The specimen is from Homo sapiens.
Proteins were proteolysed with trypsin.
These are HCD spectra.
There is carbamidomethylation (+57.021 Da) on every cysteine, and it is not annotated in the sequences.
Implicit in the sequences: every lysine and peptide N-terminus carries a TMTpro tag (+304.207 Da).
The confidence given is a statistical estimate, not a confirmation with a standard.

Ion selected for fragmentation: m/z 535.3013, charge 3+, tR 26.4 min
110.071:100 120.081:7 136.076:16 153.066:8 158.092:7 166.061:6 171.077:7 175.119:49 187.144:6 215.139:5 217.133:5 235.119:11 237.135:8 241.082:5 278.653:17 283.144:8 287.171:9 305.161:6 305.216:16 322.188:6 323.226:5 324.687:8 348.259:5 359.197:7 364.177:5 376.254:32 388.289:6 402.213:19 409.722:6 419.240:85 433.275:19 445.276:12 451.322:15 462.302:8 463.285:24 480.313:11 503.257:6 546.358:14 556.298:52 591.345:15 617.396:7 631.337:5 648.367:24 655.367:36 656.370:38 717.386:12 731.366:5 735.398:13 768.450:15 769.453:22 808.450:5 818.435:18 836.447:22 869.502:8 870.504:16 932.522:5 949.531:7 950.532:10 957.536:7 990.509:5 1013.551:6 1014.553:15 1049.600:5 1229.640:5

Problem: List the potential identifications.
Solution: ASQGSTLVHPFR
Posterior probability: 0.99
Alternative assignments: n/a

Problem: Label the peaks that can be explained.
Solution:
| m/z | ion |
|---|---|
| 110.07 | imm. H |
| 419.24 | y3+ |
| 556.30 | y4+ |
| 175.12 | y1+ |
| 655.37 | y5+ |
| 376.25 | b1+ |
| 648.37 | b4+ |
| 463.29 | b2+ |
| 836.45 | b6+ |
| 402.21 | y3-NH3+ |
| 818.44 | b6-H2O+ |
| 278.65 | y4++ |
| 305.22 | whole tag |
| 591.35 | b3+ |
| 768.45 | y6+ |
| 735.40 | b5+ |
| 717.39 | b5-H2O+ |
| 445.28 | b2-H2O+ |
| 235.12 | internal HP |
| 237.14 | internal VH |
| 869.50 | y7+ |
| 120.08 | imm. F |
| 158.09 | y1-NH3+ |
| 949.53 | b7+ |
| 1013.55 | y9+ |
| 305.16 | y2-NH3+ |
| 187.14 | internal TL-CO |
| 322.19 | y2+ |
| 348.26 | a1+ |
| 631.34 | b4-NH3+ |
| 808.45 | a6+ |
| 215.14 | internal TL |

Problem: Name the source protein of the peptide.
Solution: Nucleolar protein 14 (NOP14, P78316), residues 628 to 639.